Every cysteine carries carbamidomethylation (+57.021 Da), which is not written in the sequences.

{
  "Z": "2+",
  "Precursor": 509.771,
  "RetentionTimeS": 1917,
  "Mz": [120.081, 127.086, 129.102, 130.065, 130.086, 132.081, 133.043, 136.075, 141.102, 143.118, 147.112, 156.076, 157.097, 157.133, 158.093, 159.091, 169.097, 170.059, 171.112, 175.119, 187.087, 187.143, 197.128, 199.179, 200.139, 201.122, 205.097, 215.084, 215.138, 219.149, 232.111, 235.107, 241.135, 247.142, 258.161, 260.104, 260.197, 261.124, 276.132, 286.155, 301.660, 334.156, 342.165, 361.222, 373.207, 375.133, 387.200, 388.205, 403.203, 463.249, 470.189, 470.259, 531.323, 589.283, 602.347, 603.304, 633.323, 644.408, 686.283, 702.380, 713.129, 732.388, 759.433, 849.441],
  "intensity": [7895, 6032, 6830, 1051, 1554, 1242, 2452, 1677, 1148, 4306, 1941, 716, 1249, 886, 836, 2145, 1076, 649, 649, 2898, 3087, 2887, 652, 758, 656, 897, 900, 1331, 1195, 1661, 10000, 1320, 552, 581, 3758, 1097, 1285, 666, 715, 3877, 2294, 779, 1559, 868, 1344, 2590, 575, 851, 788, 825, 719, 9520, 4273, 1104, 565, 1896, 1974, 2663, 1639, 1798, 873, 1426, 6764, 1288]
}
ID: CVDLGISVR (prob. 98%)
Modified residues: only the fixed ones | Molecular formula: C42H75N13O14S | Monoisotopic mass: 1017.5277 Da | Explained intensity: 26% | Bonds covered: 5 of 8 | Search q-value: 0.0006 | Source protein: Mucin-2 (Fcgbpl1, E9PVG8) | Location: 309-317 | Organism: Mus musculus | Neutral mass: 1017.527 Da | Termini: one end was not made by the enzyme
Assignments:
m/z 133.04: a1
m/z 158.09: y1-NH3
m/z 175.12: y1
m/z 232.11: a2
m/z 260.10: b2
m/z 361.22: y3
m/z 375.13: b3
m/z 531.32: y5
m/z 644.41: y6
m/z 759.43: y7

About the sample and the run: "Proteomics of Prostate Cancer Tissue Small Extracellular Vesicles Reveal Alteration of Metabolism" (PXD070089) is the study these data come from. Sample: Mus musculus. Conditions of this sample: material: prostate tissue small extracellular vesicles; extract: ultracentrifugation with iodixanol density cushion. Protease used: trypsin. The fragmentation method was HCD, and the measurements were made on Q Exactive HF.